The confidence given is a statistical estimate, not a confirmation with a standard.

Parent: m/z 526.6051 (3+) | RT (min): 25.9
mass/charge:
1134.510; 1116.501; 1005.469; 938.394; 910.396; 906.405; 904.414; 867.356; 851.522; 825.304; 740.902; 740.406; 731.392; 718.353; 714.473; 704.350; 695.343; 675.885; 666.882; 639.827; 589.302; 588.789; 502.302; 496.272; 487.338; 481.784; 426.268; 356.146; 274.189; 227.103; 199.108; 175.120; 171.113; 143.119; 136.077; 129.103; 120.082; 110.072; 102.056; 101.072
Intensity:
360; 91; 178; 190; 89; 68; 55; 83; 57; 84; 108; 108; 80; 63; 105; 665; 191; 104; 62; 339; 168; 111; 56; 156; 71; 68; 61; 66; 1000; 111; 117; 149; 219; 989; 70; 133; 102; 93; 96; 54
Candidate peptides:
- GIETGEFRADLDVR (confidence 99%)
Molecular formula: C67H108N20O24; Theoretical neutral mass: 1576.7845 Da; Bond coverage: 7 of 13; From protein: Transcriptional regulator, TetR family (SAMN02745219_01815, A0A1M6GSI6)
What each peak is:
175.12	y(1)
274.19	y(2)
502.30	y(4)
496.27	y(8) 2+
589.30	y(10) 2+
639.83	y(11) 2+
704.35	y(12) 2+
171.11	b(2)
695.34	y(12)-H2O 2+
143.12	a(2)
102.06	imm. E
120.08	imm. F

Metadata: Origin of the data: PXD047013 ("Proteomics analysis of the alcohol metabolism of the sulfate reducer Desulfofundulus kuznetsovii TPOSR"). organism=Desulfofundulus sp. TPOSR. Enzymatic digestion was performed using trypsin. MS/MS on Orbitrap Exploris 480, fragmentation by HCD.